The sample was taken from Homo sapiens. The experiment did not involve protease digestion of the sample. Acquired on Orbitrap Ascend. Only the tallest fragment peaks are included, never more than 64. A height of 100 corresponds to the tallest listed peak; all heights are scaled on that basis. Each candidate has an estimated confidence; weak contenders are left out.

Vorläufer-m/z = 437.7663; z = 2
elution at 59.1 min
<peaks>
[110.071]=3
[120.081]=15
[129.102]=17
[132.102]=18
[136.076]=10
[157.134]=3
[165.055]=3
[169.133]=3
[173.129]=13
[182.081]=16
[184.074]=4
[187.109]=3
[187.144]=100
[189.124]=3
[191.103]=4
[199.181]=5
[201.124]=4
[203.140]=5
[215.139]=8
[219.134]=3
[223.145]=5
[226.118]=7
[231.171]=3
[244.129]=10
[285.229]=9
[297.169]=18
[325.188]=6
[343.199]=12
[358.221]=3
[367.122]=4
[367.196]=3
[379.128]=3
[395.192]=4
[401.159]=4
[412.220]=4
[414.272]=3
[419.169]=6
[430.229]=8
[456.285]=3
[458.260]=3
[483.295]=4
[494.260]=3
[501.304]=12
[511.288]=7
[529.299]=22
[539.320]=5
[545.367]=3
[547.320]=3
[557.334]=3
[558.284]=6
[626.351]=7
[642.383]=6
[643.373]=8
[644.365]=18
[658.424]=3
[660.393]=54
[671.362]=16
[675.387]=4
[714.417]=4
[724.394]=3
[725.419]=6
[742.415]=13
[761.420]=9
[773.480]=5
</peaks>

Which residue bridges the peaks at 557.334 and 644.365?
A residue mass of 87.032, that of serine (S), matches the observed gap of 87.031.

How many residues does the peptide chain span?
The peptide has 8 residues.

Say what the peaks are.
  132.102 y1 +L
  231.171 y2 +V
  545.367 y5 +KVS
  660.393 y6 +D
  773.480 y7 +I
  215.139 b2 +TI
  458.260 b4 +DK
  557.334 b5 +V
  644.365 b6 +S
  642.383 y6-18
  643.373 y6-17
  539.320 b5-18
  626.351 b6-18
  725.419 b7-18
  187.144 a2
  187.109 internal VS
  244.129 internal DK
  343.199 internal DKV
  414.272 internal KVSV
  430.229 internal DKVS
  456.285 internal IDKV

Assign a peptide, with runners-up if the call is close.
* TIDKVSVL, probability 0.99

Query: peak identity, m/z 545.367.
m/z 545.367 = y5; the last 5 residues (KVSVL), charge 1+.

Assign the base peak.
The identity of the m/z 187.144 peak is a2: the first 2 residues (TI), charge 1+, minus CO.